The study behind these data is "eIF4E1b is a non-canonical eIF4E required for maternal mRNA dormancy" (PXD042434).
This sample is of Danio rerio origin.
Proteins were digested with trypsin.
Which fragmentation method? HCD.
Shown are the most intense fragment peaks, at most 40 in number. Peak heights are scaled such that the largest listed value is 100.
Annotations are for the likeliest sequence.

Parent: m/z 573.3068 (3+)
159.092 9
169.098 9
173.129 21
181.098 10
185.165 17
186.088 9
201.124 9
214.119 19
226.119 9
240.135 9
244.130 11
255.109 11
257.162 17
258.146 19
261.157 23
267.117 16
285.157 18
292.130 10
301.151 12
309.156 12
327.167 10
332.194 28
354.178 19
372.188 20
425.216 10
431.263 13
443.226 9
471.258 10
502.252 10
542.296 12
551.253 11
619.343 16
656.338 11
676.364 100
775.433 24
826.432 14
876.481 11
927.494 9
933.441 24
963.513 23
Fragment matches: 173.129 (internal TV-CO), 186.088 (internal AN), 201.124 (internal TV), 214.119 (b3), 244.130 (y2-NH3), 258.146 (y5-NH3(2+)), 261.157 (y2), 285.157 (internal VAN), 301.151 (b4), 332.194 (y3), 354.178 (b5-H2O), 372.188 (b5), 431.263 (y4), 471.258 (b6), 542.296 (b7), 619.343 (y6), 656.338 (b9), 676.364 (y7), 775.433 (y8), 876.481 (y9), 963.513 (y10)
Ranked matches:
1) GGVSAVAGGVSTVGSTVANK	very strong
Theoretical neutral mass: 1716.9006 Da
Matched intensity: 65%
Bond coverage: 14 of 19
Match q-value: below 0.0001
Organism: Danio rerio
Measured neutral mass: 1716.899 Da